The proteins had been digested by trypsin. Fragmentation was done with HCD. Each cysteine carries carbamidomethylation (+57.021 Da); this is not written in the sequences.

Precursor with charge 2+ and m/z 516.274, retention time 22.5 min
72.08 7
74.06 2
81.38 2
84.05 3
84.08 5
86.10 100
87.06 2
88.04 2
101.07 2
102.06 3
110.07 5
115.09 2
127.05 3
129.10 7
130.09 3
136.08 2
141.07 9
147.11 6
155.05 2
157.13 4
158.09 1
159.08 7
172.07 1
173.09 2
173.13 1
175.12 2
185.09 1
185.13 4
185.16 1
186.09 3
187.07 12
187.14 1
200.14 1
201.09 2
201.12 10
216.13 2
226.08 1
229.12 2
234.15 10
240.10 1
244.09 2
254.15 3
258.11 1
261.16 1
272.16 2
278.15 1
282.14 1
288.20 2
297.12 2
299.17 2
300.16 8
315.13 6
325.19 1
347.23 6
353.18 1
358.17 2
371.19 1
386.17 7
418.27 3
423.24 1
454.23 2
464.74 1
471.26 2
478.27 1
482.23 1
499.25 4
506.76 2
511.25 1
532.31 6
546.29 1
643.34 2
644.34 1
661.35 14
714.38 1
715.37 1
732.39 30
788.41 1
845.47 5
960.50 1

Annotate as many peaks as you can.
{"84.05": "E-H2O immonium", "84.08": "K-NH3 immonium", "86.10": "L/I immonium", "87.06": "N immonium", "88.04": "D immonium", "102.06": "E immonium", "129.10": "y1-H2O", "130.09": "y1-NH3", "147.11": "y1", "157.13": "internal IA-CO", "158.09": "internal NA-CO", "159.08": "a2", "173.09": "internal AE-CO", "173.13": "internal LS-CO", "185.13": "internal IA", "186.09": "internal NA", "187.07": "b2", "201.09": "internal AE", "201.12": "internal LS", "216.13": "y2-H2O", "226.08": "internal EN-H2O", "229.12": "internal DI", "234.15": "y2", "244.09": "internal EN", "272.16": "a3", "282.14": "b3-H2O", "297.12": "internal AEN-H2O", "299.17": "internal NAL", "300.16": "b3", "315.13": "internal AEN", "347.23": "y3", "353.18": "b4-H2O", "371.19": "b4", "386.17": "internal AENA", "418.27": "y4", "423.24": "y8++", "482.23": "b5-H2O", "532.31": "y5", "643.34": "y6-H2O", "661.35": "y6", "714.38": "y7-H2O", "715.37": "y7-NH3", "732.39": "y7", "845.47": "y8", "960.50": "y9"}

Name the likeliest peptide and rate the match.
ADIAENALSK 0.99

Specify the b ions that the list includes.
b2, b3 and b4.

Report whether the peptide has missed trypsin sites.
No site was missed.